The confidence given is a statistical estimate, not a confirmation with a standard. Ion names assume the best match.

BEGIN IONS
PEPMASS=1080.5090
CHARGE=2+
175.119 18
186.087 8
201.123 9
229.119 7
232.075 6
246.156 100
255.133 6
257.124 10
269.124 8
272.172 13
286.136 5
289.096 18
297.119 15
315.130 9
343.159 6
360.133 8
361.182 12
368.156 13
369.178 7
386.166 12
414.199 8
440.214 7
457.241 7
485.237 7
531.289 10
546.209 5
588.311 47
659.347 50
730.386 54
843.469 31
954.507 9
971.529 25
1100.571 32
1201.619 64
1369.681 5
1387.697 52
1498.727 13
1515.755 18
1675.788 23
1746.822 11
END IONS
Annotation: y1 at 175.119 | int(GGA) at 186.087 | a2 at 201.123 | b2 at 229.119 | int(AC[Carbamidomethyl]) at 232.075 | y2 at 246.156 | int(GGAA) at 257.124 | b3 at 286.136 | int(C[Carbamidomethyl]Q) at 289.096 | int(EGGA) at 315.130 | b4 at 343.159 | int(AC[Carbamidomethyl]Q) at 360.133 | y3 at 361.182 | b5 at 414.199 | y4-NH3 at 457.241 | b6 at 485.237 | y5 at 531.289 | y6 at 588.311 | y7 at 659.347 | y8 at 730.386 | y9 at 843.469 | y10-NH3 at 954.507 | y10 at 971.529 | y11 at 1100.571 | y12 at 1201.619 | y13-H2O at 1369.681 | y13 at 1387.697 | y14-NH3 at 1498.727 | y14 at 1515.755 | y15 at 1675.788 | y16 at 1746.822
Likeliest peptide: VEGGAAC[Carbamidomethyl]QWTEQLAAGGLDAR, secure
Mods: carbamidomethylation on C7 | Precursor error: -1.4 ppm | Share of listed intensity explained: 89% | From protein: Beta-hexosaminidase (fdl, B1P868) | Residues: 553-573 | Organism: Spodoptera frugiperda | Neutral mass: 2159.003 Da

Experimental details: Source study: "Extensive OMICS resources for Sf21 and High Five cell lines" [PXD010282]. The study's record names Spodoptera frugiperda and Trichoplusia ni. The sample: strain: Sf21; material: cells; extract: tryptic peptides, high pH reversed-phase prefractionated; method: MaxQuant Andromeda peak list, HCD FTMS. The enzyme used for digestion was trypsin. Note that fragments of known charge are reported as if singly charged.